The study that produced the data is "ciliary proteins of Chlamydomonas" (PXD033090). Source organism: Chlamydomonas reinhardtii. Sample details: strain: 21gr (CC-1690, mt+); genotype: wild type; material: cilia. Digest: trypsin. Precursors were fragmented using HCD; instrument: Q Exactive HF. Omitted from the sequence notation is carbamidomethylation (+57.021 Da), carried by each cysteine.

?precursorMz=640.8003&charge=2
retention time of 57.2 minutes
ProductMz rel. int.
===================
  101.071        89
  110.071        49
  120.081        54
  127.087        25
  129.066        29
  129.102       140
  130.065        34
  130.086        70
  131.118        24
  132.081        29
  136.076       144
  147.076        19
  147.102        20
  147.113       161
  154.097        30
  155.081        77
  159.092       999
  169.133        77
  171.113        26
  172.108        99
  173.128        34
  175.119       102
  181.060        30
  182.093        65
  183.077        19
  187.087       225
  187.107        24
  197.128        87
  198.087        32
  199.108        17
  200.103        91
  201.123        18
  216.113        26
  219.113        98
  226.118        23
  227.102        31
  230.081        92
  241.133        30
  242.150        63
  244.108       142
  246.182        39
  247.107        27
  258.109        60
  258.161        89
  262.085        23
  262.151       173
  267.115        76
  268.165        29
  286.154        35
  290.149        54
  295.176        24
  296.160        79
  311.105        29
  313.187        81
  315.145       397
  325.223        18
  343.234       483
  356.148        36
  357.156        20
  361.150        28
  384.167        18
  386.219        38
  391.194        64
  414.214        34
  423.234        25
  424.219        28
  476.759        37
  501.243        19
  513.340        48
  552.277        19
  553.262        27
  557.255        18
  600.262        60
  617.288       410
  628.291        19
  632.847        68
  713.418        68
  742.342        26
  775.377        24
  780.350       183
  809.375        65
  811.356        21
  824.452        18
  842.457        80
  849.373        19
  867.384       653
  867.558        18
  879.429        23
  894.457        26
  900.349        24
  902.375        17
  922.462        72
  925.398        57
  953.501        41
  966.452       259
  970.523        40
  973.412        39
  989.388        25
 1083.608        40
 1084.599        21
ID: AGWVSYPEESR
Reliability: 0.99
Chemical formula: C57H81N15O19; Theoretical neutral mass: 1279.5833 Da; Mass error: +2.1 ppm; Matched intensity: 51%; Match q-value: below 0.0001; Source protein: AAA+ ATPase domain-containing protein (CHLRE_14g627576v5, A0A2K3CYE9); Residues: 1344-1354
Assignments:
* 101.071 = a2
* 129.066 = b2
* 136.076 = immonium Y
* 159.092 = immonium W
* 175.119 = y1
* 187.107 = int(VS)
* 199.108 = int(PE-CO)
* 216.113 = int(GW-CO)
* 227.102 = int(PE)
* 244.108 = int(GW)
* 258.161 = int(WV-CO)
* 262.151 = y2
* 286.154 = int(WV)
* 315.145 = b3
* 356.148 = int(PEE)
* 386.219 = a4
* 391.194 = y3
* 414.214 = b4
* 501.243 = b5
* 600.262 = y5-NH3
* 617.288 = y5
* 780.350 = y6
* 849.373 = y7-H2O
* 867.384 = y7
* 966.452 = y8